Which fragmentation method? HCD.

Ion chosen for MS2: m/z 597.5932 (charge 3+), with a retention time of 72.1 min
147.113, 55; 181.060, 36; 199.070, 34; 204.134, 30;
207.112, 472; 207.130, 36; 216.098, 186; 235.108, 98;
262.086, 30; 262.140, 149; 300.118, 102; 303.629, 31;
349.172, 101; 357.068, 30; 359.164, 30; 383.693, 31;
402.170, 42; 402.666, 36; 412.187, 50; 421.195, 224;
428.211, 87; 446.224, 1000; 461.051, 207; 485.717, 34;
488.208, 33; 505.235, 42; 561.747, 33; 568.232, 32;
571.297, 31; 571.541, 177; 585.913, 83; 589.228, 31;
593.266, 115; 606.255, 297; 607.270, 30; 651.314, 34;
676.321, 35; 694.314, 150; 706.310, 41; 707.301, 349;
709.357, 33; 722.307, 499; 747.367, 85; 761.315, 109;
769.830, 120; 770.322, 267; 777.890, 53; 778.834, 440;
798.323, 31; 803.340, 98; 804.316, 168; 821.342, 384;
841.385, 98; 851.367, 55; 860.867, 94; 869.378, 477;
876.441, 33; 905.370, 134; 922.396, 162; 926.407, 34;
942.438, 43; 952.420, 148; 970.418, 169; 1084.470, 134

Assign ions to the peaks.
{"147.113": "y1 +K", "262.140": "y2 +D", "349.172": "y3 +S", "446.224": "y4 +P", "606.255": "y5 +C[+57.0215]", "303.629": "y5²⁺", "707.301": "y6 +T", "821.342": "y7 +N", "922.396": "y8 +T", "778.834": "y13²⁺", "235.108": "b2 +AY", "593.266": "b5 +SRD", "722.307": "b6 +E", "869.378": "b7 +F", "970.418": "b8 +T", "485.717": "b8²⁺", "1084.470": "b9 +N", "428.211": "y4-H2O", "589.228": "y5-NH3", "803.340": "y7-H2O", "804.316": "y7-NH3", "402.170": "y7-H2O²⁺", "402.666": "y7-NH3²⁺", "905.370": "y8-NH3", "769.830": "y13-H2O²⁺", "770.322": "y13-NH3²⁺", "851.367": "b7-H2O", "952.420": "b8-H2O", "207.112": "a2", "694.314": "a6", "841.385": "a7", "216.098": "int(TN)", "262.086": "int(TC[+57.0215])", "300.118": "int(PSD)", "488.208": "int(SRDE)"}

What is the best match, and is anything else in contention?
AYSRDEFTNTC[+57.0215]PSDK
Reliability: 99%

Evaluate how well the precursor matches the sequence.
m/z (calc) = 597.5932; error = 0.0 ppm.